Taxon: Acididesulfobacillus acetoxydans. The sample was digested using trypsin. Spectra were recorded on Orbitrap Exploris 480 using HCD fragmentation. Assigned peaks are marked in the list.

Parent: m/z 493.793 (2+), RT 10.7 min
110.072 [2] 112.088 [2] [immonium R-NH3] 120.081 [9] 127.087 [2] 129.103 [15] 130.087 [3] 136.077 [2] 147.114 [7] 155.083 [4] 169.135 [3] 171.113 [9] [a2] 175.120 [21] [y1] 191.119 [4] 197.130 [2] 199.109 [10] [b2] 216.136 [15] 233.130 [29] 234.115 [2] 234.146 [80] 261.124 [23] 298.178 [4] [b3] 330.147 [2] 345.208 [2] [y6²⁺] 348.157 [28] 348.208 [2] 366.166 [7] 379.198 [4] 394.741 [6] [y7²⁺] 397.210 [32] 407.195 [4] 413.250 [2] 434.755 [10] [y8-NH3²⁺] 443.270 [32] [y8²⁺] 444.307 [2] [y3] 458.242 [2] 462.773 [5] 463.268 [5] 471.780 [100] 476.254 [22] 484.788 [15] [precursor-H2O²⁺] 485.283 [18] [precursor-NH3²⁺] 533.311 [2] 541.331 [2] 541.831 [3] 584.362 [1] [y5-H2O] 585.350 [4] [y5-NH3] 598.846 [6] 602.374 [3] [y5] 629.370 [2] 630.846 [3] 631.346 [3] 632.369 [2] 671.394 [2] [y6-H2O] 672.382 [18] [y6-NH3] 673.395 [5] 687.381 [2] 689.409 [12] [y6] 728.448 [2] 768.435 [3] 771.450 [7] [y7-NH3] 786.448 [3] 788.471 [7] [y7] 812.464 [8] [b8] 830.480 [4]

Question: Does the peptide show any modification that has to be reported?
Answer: No, nothing to report.

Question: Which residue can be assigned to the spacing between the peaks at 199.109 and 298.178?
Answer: The difference is 99.069, which corresponds to valine (V), residue mass 99.068.

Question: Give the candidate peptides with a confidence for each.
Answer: TPVSSALRR
Certainty: almost certain, 99%

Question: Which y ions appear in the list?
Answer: y1, y3, y5, y6, y7 and y8.

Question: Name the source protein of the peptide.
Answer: Uncharacterized protein (DEACI_4019, A0A8S0XD71), residues 99 to 107.

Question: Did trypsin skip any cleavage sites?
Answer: 1, after R8.

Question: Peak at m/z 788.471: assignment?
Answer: At m/z 788.471 the ion is y7, which denotes the last 7 residues (VSSALRR), charge 1+.